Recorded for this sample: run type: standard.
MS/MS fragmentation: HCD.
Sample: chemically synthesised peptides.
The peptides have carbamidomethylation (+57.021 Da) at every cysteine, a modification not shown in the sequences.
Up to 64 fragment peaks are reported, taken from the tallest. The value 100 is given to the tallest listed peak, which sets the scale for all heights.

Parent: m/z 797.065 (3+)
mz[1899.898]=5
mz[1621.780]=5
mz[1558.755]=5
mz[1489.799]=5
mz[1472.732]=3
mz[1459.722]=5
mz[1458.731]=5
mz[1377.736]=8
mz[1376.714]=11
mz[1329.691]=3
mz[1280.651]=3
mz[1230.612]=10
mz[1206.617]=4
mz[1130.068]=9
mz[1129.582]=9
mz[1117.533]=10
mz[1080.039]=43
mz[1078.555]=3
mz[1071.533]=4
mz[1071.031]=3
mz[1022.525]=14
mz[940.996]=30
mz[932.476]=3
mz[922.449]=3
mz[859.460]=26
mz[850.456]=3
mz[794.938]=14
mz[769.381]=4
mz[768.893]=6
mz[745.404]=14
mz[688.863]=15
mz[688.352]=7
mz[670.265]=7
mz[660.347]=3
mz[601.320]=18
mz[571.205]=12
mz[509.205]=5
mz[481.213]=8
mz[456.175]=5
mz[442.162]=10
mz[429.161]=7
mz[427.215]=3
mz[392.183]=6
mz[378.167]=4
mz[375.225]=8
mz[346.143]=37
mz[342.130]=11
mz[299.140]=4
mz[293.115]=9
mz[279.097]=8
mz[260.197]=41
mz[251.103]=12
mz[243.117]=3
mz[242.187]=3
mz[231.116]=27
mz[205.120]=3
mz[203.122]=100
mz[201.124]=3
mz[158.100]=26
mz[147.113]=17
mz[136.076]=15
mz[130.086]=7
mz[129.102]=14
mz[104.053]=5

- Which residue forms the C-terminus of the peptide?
  Lysine (K).

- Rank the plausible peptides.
  MVDYYEVLGLQRYASPEDIK
How sure: 0.99
Could also be: nothing close

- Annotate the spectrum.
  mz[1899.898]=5 [?]
mz[1621.780]=5 [?]
mz[1558.755]=5 [?]
mz[1489.799]=5 [y13]
mz[1472.732]=3 [?]
mz[1459.722]=5 [?]
mz[1458.731]=5 [?]
mz[1377.736]=8 [?]
mz[1376.714]=11 [y12]
mz[1329.691]=3 [?]
mz[1280.651]=3 [?]
mz[1230.612]=10 [?]
mz[1206.617]=4 [y10]
mz[1130.068]=9 [?]
mz[1129.582]=9 [y19^2]
mz[1117.533]=10 [?]
mz[1080.039]=43 [y18^2]
mz[1078.555]=3 [y9]
mz[1071.533]=4 [y18-17^2]
mz[1071.031]=3 [y18-18^2]
mz[1022.525]=14 [y17^2]
mz[940.996]=30 [y16^2]
mz[932.476]=3 [y16-17^2]
mz[922.449]=3 [y8]
mz[859.460]=26 [y15^2]
mz[850.456]=3 [y15-18^2]
mz[794.938]=14 [y14^2]
mz[769.381]=4 [?]
mz[768.893]=6 [?]
mz[745.404]=14 [y13^2]
mz[688.863]=15 [y12^2]
mz[688.352]=7 [y6]
mz[670.265]=7 [?]
mz[660.347]=3 [y11^2]
mz[601.320]=18 [y5]
mz[571.205]=12 [int DYYE]
mz[509.205]=5 [b4]
mz[481.213]=8 [a4]
mz[456.175]=5 [int YYE]
mz[442.162]=10 [int DYY]
mz[429.161]=7 [int SPED]
mz[427.215]=3 [?]
mz[392.183]=6 [int YEV]
mz[378.167]=4 [int VDY]
mz[375.225]=8 [y3]
mz[346.143]=37 [b3]
mz[342.130]=11 [int PED]
mz[299.140]=4 [?]
mz[293.115]=9 [int YE]
mz[279.097]=8 [int DY]
mz[260.197]=41 [y2]
mz[251.103]=12 [int DY-28]
mz[243.117]=3 [?]
mz[242.187]=3 [y2-18]
mz[231.116]=27 [b2]
mz[205.120]=3 [?]
mz[203.122]=100 [a2]
mz[201.124]=3 [?]
mz[158.100]=26 [?]
mz[147.113]=17 [y1]
mz[136.076]=15 [imm. Y]
mz[130.086]=7 [y1-17]
mz[129.102]=14 [y1-18]
mz[104.053]=5 [imm. M]

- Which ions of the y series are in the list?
  y1, y2, y3, y5, y6, y8, y9, y10, y11, y12, y13, y14, y15, y16, y17, y18 and y19.

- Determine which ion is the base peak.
  At m/z 203.122: a2, corresponding to the first 2 residues (MV), charge 1+, minus CO.

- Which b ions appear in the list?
  b2, b3 and b4.